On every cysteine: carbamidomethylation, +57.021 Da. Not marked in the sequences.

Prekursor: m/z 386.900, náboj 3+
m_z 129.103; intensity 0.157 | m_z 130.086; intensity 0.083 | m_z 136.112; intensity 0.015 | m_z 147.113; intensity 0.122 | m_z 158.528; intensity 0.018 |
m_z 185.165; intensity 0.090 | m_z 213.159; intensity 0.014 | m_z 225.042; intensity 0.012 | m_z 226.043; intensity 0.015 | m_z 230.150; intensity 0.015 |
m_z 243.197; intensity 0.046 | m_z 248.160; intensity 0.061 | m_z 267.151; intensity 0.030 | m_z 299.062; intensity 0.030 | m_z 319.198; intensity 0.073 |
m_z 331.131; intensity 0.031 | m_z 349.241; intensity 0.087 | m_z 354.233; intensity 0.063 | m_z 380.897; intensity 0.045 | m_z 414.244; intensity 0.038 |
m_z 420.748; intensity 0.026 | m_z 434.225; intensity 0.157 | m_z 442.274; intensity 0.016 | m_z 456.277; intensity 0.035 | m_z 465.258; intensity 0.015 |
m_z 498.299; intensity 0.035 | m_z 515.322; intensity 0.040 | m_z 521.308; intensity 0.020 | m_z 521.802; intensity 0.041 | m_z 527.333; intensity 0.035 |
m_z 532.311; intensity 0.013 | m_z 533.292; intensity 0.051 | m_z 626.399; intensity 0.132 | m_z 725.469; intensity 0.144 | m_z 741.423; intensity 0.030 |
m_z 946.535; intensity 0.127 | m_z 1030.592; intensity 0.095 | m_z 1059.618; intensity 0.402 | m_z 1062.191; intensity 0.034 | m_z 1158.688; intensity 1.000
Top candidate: VIREKVDATK
P(correct): 99%
Formula: C50H91N15O16
Bond coverage: 8 of 9
Protein: Large ribosomal subunit protein uL1 (rplA, P0A7L2)
Location: 10-19
Taxon: Escherichia coli
Precursor neutral mass: 1157.678 Da
Annotated peaks:
  129.103 y1-18
  130.086 y1-17
  147.113 y1
  185.165 a2
  213.159 b2
  230.150 y2-18
  248.160 y2
  267.151 y5^2+
  319.198 y3
  354.233 b6-18^2+
  380.897 precursor-18^3+
  414.244 internal REK
  420.748 b7^2+
  434.225 y4
  465.258 y8-17^2+
  498.299 b4
  521.308 y9-18^2+
  521.802 y9-17^2+
  527.333 internal IREK
  533.292 y5
  626.399 b5
  725.469 b6
  946.535 y8
  1059.618 y9
  1158.688 precursor

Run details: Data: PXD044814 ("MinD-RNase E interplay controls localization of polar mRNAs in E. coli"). The material is from Escherichia coli. The sample: strain: chi1488 (minicell-producing); material: minicells (cell poles); extract: anti-GFP pull-down of MS2-GFP-bound RNA, on-bead tryptic digest. Proteins were proteolysed with trypsin. Instrument used: Q Exactive Plus. Note that fragments of known charge are reported as if singly charged.